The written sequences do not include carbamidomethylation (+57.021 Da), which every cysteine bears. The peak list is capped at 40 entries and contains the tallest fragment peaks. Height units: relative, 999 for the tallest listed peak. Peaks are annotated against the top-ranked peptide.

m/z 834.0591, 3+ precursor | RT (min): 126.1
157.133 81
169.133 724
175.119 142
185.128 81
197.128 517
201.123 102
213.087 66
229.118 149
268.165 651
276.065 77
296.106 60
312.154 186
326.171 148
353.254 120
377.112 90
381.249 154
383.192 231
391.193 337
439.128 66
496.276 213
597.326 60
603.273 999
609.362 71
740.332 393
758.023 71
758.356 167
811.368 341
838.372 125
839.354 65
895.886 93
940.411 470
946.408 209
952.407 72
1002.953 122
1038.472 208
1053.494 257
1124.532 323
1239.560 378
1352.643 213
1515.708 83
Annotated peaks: 157.133 is internal AL-CO, 169.133 is internal PV-CO, 175.119 is y1, 185.128 is internal AL, 197.128 is internal PV, 201.123 is a2, 213.087 is internal DP, 229.118 is b2, 268.165 is internal PVA, 276.065 is internal DC, 312.154 is internal DPV, 326.171 is b3, 377.112 is internal TDC, 381.249 is internal PVAL, 383.192 is internal DPVA, 391.193 is y3, 439.128 is internal DCY, 496.276 is b5, 597.326 is internal PVALTD, 603.273 is y5, 609.362 is b6, 740.332 is y6, 758.023 is y20+++, 758.356 is y13++, 811.368 is y7, 838.372 is y14++, 895.886 is y15++, 940.411 is y8, 946.408 is y16++, 1002.953 is y17++, 1038.472 is y18++, 1053.494 is y9, 1124.532 is y10, 1239.560 is y11, 1352.643 is y12, 1515.708 is y13
Plausible peptides: {"IDPVALTDCYLDAIEAHPDSER": 0.99}
Mods: only the fixed ones
Molecular formula: C107H166N28O39S
Precursor mass error: -1.3 ppm
Intensity explained: 96%
Bonds covered: 18 of 21
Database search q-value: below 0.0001
Protein: Amidase family protein (SPO3418, Q5LMZ4)
Location: 21-42
Protein's organism: Ruegeria pomeroyi
Observed mass: 2499.155 Da
Order taken from the database: I1-D2, P18-D19, S20-E21

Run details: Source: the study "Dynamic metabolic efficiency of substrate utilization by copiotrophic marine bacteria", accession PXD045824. Organisms in this study: Alteromonas macleodii and Ruegeria pomeroyi DSS-3. The sample: strain: DSS-3; material: cells; medium: glucose + acetate. Proteins were subjected to digestion with trypsin. MS/MS acquired on Orbitrap Fusion.